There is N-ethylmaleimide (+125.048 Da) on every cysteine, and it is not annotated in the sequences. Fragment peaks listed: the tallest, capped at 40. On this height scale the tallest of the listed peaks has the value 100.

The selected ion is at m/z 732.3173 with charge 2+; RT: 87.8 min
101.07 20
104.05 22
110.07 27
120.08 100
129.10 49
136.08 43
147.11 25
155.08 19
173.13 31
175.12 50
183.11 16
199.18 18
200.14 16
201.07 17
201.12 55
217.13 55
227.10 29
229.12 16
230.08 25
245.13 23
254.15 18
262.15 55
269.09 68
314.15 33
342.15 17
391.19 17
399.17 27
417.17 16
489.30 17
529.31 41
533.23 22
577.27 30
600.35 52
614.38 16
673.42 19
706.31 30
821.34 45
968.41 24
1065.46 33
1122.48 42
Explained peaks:
175.12: y1
262.15: y2
391.19: y3
577.27: y4
706.31: y5
821.34: y6
968.41: y7
1065.46: y8
533.23: y8²⁺
1122.48: y9
342.15: b2
399.17: b3
201.07: a1
314.15: a2
155.08: int GP
217.13: int PF-CO
245.13: int PF
417.17: int GPFD
120.08: imm(F)
Top hit: CLGPFDEWESR 0.99
PTMs: only the fixed ones; Calculated mass: 1462.6187 Da; Error: +0.9 ppm; Share of listed intensity explained: 51%; Bond coverage: 9 of 10; Protein: Glycogen debranching enzyme (Agl, A6HVA9); Position in protein: 136-146; Taxon: Rattus norvegicus; Observed mass: 1462.620 Da

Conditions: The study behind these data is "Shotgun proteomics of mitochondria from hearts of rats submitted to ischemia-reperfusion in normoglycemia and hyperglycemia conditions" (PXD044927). The sample is from Rattus norvegicus. Sample conditions: material: cardiac mitochondria; treatment: ex vivo ischemia-reperfusion; medium: hyperglycemic Krebs-Henseleit buffer. Cleaved with trypsin. The mass spectrometer used for acquisition was Q Exactive HF.